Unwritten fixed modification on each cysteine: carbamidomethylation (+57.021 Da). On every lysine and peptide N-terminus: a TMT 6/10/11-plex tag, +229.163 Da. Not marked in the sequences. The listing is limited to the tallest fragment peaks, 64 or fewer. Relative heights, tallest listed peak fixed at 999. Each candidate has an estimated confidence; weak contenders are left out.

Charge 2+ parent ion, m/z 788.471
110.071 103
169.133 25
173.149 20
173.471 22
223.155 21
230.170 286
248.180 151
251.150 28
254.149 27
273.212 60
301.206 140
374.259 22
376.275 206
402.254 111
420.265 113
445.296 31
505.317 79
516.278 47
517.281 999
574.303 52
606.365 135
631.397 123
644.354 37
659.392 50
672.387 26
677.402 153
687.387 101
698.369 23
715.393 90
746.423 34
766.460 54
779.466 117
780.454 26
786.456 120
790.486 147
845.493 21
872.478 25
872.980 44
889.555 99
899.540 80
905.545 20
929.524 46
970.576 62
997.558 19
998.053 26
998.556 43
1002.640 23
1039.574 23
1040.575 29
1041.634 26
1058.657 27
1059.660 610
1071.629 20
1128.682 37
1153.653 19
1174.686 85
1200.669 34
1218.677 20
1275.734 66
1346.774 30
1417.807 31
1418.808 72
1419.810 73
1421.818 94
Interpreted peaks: 376.275 -> y1 | 505.317 -> y2 | 606.365 -> y3 | 677.402 -> y4 | 790.486 -> y5 | 889.555 -> y6 | 1002.640 -> y7 | 1059.660 -> y8 | 1174.686 -> y9 | 1275.734 -> y10 | 301.206 -> b1 | 402.254 -> b2 | 517.281 -> b3 | 574.303 -> b4 | 687.387 -> b5 | 786.456 -> b6 | 899.540 -> b7 | 970.576 -> b8 | 1071.629 -> b9 | 1200.669 -> b10 | 659.392 -> y4-H2O | 273.212 -> a1 | 374.259 -> a2 | 779.466 -> prec-H2O^2 | 230.170 -> whole tag
Top hit: ATN[Deamidated]GIVLATEK [99%]
Modifications: deamidation on N3; Elemental formula: C64[13C]8H124N14[15N]2O22; Matched intensity: 69%; Bonds covered: 10 of 10; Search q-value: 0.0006; Measured neutral mass: 1574.927 Da

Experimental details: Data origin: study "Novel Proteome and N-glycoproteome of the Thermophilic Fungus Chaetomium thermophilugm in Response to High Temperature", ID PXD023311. Species: Thermochaetoides thermophila. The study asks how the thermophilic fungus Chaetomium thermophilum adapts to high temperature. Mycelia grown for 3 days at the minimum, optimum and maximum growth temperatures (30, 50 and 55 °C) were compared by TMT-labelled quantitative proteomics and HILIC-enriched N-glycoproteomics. The digesting enzyme was trypsin. The mass spectrometer used was Q Exactive Plus, with HCD as the fragmentation method.